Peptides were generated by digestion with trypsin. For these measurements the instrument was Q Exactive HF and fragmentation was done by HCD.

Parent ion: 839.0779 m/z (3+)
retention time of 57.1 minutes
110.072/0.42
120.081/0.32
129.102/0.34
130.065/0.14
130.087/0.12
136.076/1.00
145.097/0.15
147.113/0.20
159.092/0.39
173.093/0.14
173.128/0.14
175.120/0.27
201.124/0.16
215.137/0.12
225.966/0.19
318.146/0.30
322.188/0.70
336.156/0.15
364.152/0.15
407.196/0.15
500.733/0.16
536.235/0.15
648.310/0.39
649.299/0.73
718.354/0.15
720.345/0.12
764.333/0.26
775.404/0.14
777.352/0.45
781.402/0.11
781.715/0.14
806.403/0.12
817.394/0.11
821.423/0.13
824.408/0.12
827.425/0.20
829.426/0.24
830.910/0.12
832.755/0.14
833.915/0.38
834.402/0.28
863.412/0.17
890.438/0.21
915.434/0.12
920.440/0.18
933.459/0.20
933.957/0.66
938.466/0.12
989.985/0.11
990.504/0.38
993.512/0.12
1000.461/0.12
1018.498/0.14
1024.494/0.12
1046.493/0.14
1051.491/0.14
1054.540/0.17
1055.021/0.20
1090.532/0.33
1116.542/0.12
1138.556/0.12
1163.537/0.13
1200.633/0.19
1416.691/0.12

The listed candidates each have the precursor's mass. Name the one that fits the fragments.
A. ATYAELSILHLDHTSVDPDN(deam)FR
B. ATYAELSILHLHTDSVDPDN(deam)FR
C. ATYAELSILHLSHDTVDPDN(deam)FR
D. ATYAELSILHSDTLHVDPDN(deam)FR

(D)

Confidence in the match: high, 98%
Interpreted peaks: 136.076 imm Y; 649.299 y5; 322.188 y2; 933.957 b17++; 777.352 y13++; 110.072 imm H; 833.915 y14++; 990.504 y17++; 1090.532 y19++; 120.081 imm F; 318.146 b3-H2O; 175.120 y1; 764.333 y6; 890.438 y15++; 1055.021 y18++; 500.733 y8++; 201.124 internal LS; 718.354 b7-H2O; 536.235 b5; 145.097 a2; 364.152 internal YAE; 336.156 b3; 407.196 b4; 781.715 y20+++; 173.093 b2; 173.128 internal LS-CO; 1046.493 y18-NH3++; 1163.537 y20-NH3++; 1000.461 y8